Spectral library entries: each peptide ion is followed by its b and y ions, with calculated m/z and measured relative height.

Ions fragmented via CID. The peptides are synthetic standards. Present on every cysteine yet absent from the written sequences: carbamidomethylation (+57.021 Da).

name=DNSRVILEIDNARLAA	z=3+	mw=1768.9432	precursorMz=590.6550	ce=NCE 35
230.077 = 1 [b2]; 237.109 = 1 [b4++];
251.161 = 1 [y5++]; 274.176 = 2 [y3];
286.643 = 1 [b5++]; 308.182 = 1 [y6++];
317.109 = 1 [b3]; 343.185 = 1 [b6++];
365.696 = 2 [y7++]; 399.727 = 3 [b7++];
422.238 = 6 [y8++]; 430.277 = 7 [y4];
464.248 = 11 [b8++]; 473.210 = 1 [b4];
501.314 = 6 [y5]; 520.790 = 13 [b9++];
543.301 = 3 [y10++]; 572.279 = 6 [b5];
578.304 = 9 [b10++]; 615.357 = 9 [y6];
635.325 = 6 [b11++]; 649.377 = 1 [y12++];
670.844 = 14 [b12++]; 685.363 = 6 [b6];
727.428 = 1 [y13++]; 730.384 = 19 [y7];
748.894 = 20 [b13++]; 770.944 = 3 [y14++];
798.447 = 5 [b7]; 805.436 = 100 [b14++];
840.955 = 78 [b15++]; 843.468 = 6 [y8];
927.489 = 12 [b8]; 972.511 = 2 [y9];
1040.573 = 1 [b9]; 1085.595 = 1 [y10];
1155.600 = 1 [b10]; 1198.679 = 1 [y11];
1269.643 = 1 [b11]; 1340.680 = 1 [b12]

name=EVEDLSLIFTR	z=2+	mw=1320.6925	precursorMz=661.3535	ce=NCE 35
229.118 = 3 [b2]; 276.167 = 12 [y2];
358.161 = 4 [b3]; 423.235 = 100 [y3];
425.263 = 1 [y7++]; 473.188 = 4 [b4];
482.777 = 1 [y8++]; 536.319 = 55 [y4];
547.298 = 3 [y9++]; 586.272 = 13 [b5];
596.832 = 5 [y10++]; 649.403 = 27 [y5];
673.304 = 3 [b6]; 736.435 = 72 [y6];
786.388 = 6 [b7]; 849.519 = 10 [y7];
899.472 = 19 [b8]; 964.546 = 11 [y8];
1046.540 = 5 [b9]; 1093.589 = 16 [y9];
1147.588 = 1 [b10]; 1192.657 = 1 [y10]

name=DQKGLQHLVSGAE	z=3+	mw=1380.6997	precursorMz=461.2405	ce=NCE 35
148.060 = 67 [y1]; 215.108 = 1 [b4++];
219.098 = 9 [y2]; 244.093 = 5 [b2];
271.650 = 1 [b5++]; 276.119 = 4 [y3];
356.685 = 1 [y7++]; 363.151 = 15 [y4];
372.188 = 1 [b3]; 404.209 = 4 [b7++];
429.209 = 2 [b4]; 477.256 = 1 [y9++];
505.767 = 1 [y10++]; 510.285 = 41 [b9++];
542.293 = 1 [b5]; 553.801 = 24 [b10++];
569.814 = 4 [y11++]; 575.304 = 1 [y6];
582.312 = 100 [b11++]; 670.352 = 1 [b6];
712.362 = 1 [y7]; 807.411 = 1 [b7];
840.421 = 1 [y8]; 920.495 = 1 [b8];
1010.527 = 1 [y10]; 1019.563 = 1 [b9];
1106.595 = 1 [b10]

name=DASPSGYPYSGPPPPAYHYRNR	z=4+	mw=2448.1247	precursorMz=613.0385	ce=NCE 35
175.119 = 1 [y1]; 187.071 = 3 [b2];
203.447 = 1 [y4+++]; 223.135 = 1 [y3++];
274.103 = 13 [b3]; 371.156 = 1 [b4];
373.196 = 1 [y5++]; 391.869 = 1 [y9+++];
424.220 = 3 [y10+++]; 445.263 = 1 [y3];
490.246 = 3 [y7++]; 504.588 = 20 [y13+++];
515.210 = 2 [b6]; 538.773 = 1 [y8++];
587.299 = 6 [y9++]; 635.826 = 21 [y10++];
645.648 = 7 [y16+++]; 678.273 = 16 [b7];
684.352 = 100 [y11++]; 693.666 = 4 [y18+++];
712.863 = 45 [y12++]; 720.997 = 4 [b20+++];
745.385 = 1 [y5]; 756.379 = 78 [y13++];
775.326 = 4 [b8]; 837.910 = 5 [y14++];
886.437 = 3 [y15++]; 921.410 = 2 [b18++];
938.389 = 8 [b9]; 979.486 = 1 [y7];
996.479 = 1 [y17++]; 1025.421 = 4 [b10];
1080.992 = 1 [b20++]; 1082.443 = 6 [b11];
1088.522 = 1 [y19++]; 1132.038 = 1 [y20++];
1179.495 = 1 [b12]

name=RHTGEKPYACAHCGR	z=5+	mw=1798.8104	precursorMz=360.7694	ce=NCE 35
147.587 = 24 [b2++]; 151.417 = 1 [b4+++];
175.119 = 7 [y1]; 177.082 = 1 [y4+++];
194.431 = 1 [b5+++]; 196.589 = 8 [y3++];
198.111 = 7 [b3++]; 232.140 = 24 [y2];
237.130 = 1 [b6+++]; 254.104 = 3 [y6+++];
265.119 = 12 [y4++]; 269.480 = 1 [b7+++];
291.143 = 2 [b5++]; 294.167 = 82 [b2];
300.637 = 7 [y5++]; 332.138 = 18 [y8+++];
347.514 = 12 [b9+++]; 355.191 = 3 [b6++];
364.488 = 41 [y9+++]; 380.652 = 20 [y6++];
392.171 = 100 [y3]; 395.215 = 9 [b3];
400.857 = 5 [b10+++]; 407.187 = 32 [y10+++];
416.171 = 75 [y7++]; 450.201 = 8 [y11+++];
452.236 = 2 [b4]; 469.208 = 45 [y12+++];
485.249 = 1 [b8++]; 497.703 = 44 [y8++];
502.891 = 51 [y13+++]; 520.767 = 3 [b9++];
523.566 = 1 [b13+++]; 529.230 = 11 [y4];
542.573 = 2 [b14+++]; 546.229 = 60 [y9++];
548.577 = 3 [y14+++]; 581.279 = 5 [b5];
600.267 = 11 [y5]; 610.277 = 5 [y10++];
636.301 = 2 [b11++]; 674.798 = 1 [y11++];
703.309 = 4 [y12++]; 709.374 = 1 [b6];
760.298 = 2 [y6]; 784.846 = 1 [b13++];
806.427 = 1 [b7]; 831.335 = 2 [y7];
994.398 = 1 [y8]; 1091.451 = 1 [y9]

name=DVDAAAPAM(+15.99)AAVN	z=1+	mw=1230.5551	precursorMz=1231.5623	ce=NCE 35
472.204 = 1 [b5]; 521.239 = 1 [y5];
543.241 = 1 [b6]; 592.276 = 1 [y6];
640.294 = 1 [b7]; 689.329 = 50 [y7];
711.331 = 3 [b8]; 760.366 = 16 [y8];
831.403 = 3 [y9]; 858.366 = 10 [b9];
902.440 = 3 [y10]; 929.403 = 17 [b10];
1000.440 = 34 [b11]; 1017.467 = 3 [y11];
1099.509 = 100 [b12]; 1116.535 = 2 [y12]

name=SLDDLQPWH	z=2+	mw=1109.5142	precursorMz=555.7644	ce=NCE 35
156.077 = 1 [y1]; 201.123 = 9 [b2];
284.137 = 2 [y4++]; 316.150 = 5 [b3];
340.679 = 1 [y5++]; 342.156 = 8 [y2];
398.193 = 1 [y6++]; 431.177 = 6 [b4];
439.209 = 100 [y3]; 455.706 = 2 [y7++];
512.248 = 1 [y8++]; 544.261 = 17 [b5];
567.267 = 11 [y4]; 672.320 = 48 [b6];
680.352 = 8 [y5]; 769.373 = 1 [b7];
795.378 = 9 [y6]; 910.405 = 38 [y7];
955.452 = 2 [b8]; 1023.489 = 1 [y8]

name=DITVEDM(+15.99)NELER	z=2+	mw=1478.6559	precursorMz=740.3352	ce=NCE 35
229.118 = 3 [b2]; 304.162 = 9 [y2];
330.166 = 12 [b3]; 404.187 = 1 [y6++];
417.246 = 12 [y3]; 429.234 = 7 [b4];
461.700 = 1 [y7++]; 526.222 = 4 [y8++];
546.288 = 6 [y4]; 558.277 = 10 [b5];
575.756 = 11 [y9++]; 626.280 = 84 [y10++];
660.331 = 14 [y5]; 673.304 = 5 [b6];
682.822 = 2 [y11++]; 807.367 = 10 [y6];
820.339 = 4 [b7]; 922.393 = 48 [y7];
934.382 = 3 [b8]; 1051.436 = 100 [y8];
1063.425 = 10 [b9]; 1150.505 = 23 [y9];
1176.509 = 9 [b10]; 1251.552 = 11 [y10];
1305.552 = 10 [b11]

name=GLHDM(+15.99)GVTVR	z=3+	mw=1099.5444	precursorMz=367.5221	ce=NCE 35
171.113 = 1 [b2]; 175.119 = 5 [y1];
188.121 = 6 [y3++]; 212.103 = 1 [b4++];
237.655 = 2 [y4++]; 266.166 = 1 [y5++];
274.187 = 7 [y2]; 285.621 = 5 [b5++];
308.172 = 2 [b3]; 314.131 = 3 [b6++];
339.684 = 3 [y6++]; 375.235 = 100 [y3];
397.197 = 1 [y7++]; 414.189 = 4 [b8++];
423.199 = 3 [b4]; 463.724 = 1 [b9++];
465.727 = 3 [y8++]; 474.303 = 3 [y4];
522.269 = 1 [y9++]; 531.325 = 5 [y5];
570.234 = 3 [b5]; 627.255 = 6 [b6];
678.360 = 1 [y6]; 726.324 = 3 [b7];
793.387 = 1 [y7]; 827.372 = 1 [b8]

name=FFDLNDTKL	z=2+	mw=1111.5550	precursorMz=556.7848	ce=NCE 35
260.197 = 5 [y2]; 295.144 = 24 [b2];
352.203 = 1 [y6++]; 361.245 = 22 [y3];
410.171 = 23 [b3]; 476.271 = 10 [y4];
483.251 = 6 [y8++]; 491.237 = 21 [b8++];
523.255 = 9 [b4]; 590.314 = 22 [y5];
637.298 = 7 [b5]; 703.398 = 15 [y6];
752.325 = 18 [b6]; 818.425 = 100 [y7];
853.373 = 11 [b7]; 965.494 = 7 [y8];
981.468 = 8 [b8]

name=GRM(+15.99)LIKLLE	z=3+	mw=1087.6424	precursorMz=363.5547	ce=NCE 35
148.060 = 16 [y1]; 181.086 = 1 [b3++];
214.130 = 1 [b2]; 237.628 = 2 [b4++];
251.665 = 1 [y4++]; 261.145 = 2 [y2];
294.170 = 31 [b5++]; 308.207 = 1 [y5++];
358.218 = 1 [b6++]; 361.165 = 1 [b3];
374.229 = 1 [y3]; 414.760 = 9 [b7++];
438.267 = 1 [y7++]; 471.302 = 100 [b8++];
474.249 = 5 [b4]; 502.324 = 23 [y4];
516.318 = 1 [y8++]; 587.333 = 9 [b5];
615.408 = 3 [y5]; 715.428 = 1 [b6];
728.492 = 1 [y6]

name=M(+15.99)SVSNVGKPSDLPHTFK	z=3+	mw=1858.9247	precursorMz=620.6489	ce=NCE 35
198.118 = 1 [y3++]; 235.075 = 9 [b2];
266.648 = 1 [y4++]; 294.181 = 1 [y2];
315.174 = 2 [y5++]; 334.143 = 13 [b3];
371.716 = 4 [y6++]; 395.229 = 2 [y3];
410.205 = 1 [b8++]; 421.175 = 1 [b4];
429.229 = 1 [y7++]; 458.731 = 1 [b9++];
502.247 = 2 [b10++]; 521.272 = 34 [y9++];
532.288 = 3 [y4]; 535.218 = 4 [b5];
559.761 = 9 [b11++]; 585.319 = 8 [y10++];
613.830 = 16 [y11++]; 616.303 = 1 [b12++];
629.341 = 13 [y5]; 634.286 = 5 [b6];
663.364 = 12 [y12++]; 664.829 = 4 [b13++];
691.308 = 3 [b7]; 720.386 = 16 [y13++];
733.359 = 2 [b14++]; 742.425 = 9 [y6];
763.902 = 100 [y14++]; 783.883 = 3 [b15++];
813.436 = 52 [y15++]; 819.403 = 7 [b8];
856.952 = 22 [y16++]; 857.417 = 22 [b16++];
857.452 = 22 [y7]; 916.456 = 1 [b9];
944.484 = 2 [y8]; 1003.488 = 1 [b10];
1041.536 = 19 [y9]; 1118.515 = 1 [b11];
1169.631 = 1 [y10]; 1226.653 = 1 [y11];
1231.599 = 1 [b12]

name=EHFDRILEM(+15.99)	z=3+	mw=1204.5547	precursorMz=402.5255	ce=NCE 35
134.058 = 1 [b2++]; 166.053 = 34 [y1];
265.106 = 2 [b4++]; 267.109 = 2 [b2];
295.096 = 9 [y2]; 339.186 = 2 [y5++];
343.156 = 16 [b5++]; 399.698 = 1 [b6++];
408.180 = 1 [y3]; 414.177 = 1 [b3];
456.240 = 48 [b7++]; 470.234 = 5 [y7++];
520.762 = 100 [b8++]; 521.264 = 62 [y4];
529.204 = 5 [b4]; 677.365 = 1 [y5];
685.305 = 1 [b5]; 798.389 = 1 [b6];
911.473 = 1 [b7]